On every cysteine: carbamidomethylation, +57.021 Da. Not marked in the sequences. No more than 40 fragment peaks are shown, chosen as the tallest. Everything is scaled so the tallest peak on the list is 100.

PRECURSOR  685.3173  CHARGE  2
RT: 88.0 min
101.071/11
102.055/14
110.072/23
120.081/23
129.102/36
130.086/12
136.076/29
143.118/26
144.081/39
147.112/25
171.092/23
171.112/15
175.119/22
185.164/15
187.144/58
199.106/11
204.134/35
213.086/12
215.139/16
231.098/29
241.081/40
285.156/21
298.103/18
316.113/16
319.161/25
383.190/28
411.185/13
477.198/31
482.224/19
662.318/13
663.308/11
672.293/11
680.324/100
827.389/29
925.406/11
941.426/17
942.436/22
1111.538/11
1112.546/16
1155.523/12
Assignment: EEGLNFPTYDGK, 99%
Theoretical neutral mass: 1368.6198 Da
Matched intensity: 66%
Cleavages seen: 9 of 11
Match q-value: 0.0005
Neutral mass: 1368.620 Da
Cleavage: one end was not made by the enzyme
Interpreted peaks: y1 (147.112); y2 (204.134); y3 (319.161); y4 (482.224); y6 (680.324); y7 (827.389); y8 (941.426); y10 (1111.538); b3 (316.113); y1-H2O (129.102); y1-NH3 (130.086); y6-H2O (662.318); b2-H2O (241.081); b3-H2O (298.103); b4-H2O (411.185); b6-H2O (672.293); a1 (102.055); a2 (231.098); internal-GL-CO (143.118); internal-GL (171.112); internal-PT (199.106); internal-GLN (285.156); internal-PTYD (477.198); imm(F) (120.081); imm(Y) (136.076)

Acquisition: This one is from Mus musculus. Conditions of this sample: genotype: wild type; material: heart; extract: integral membrane fraction (carbonate-extracted); time: adult. Digested with trypsin.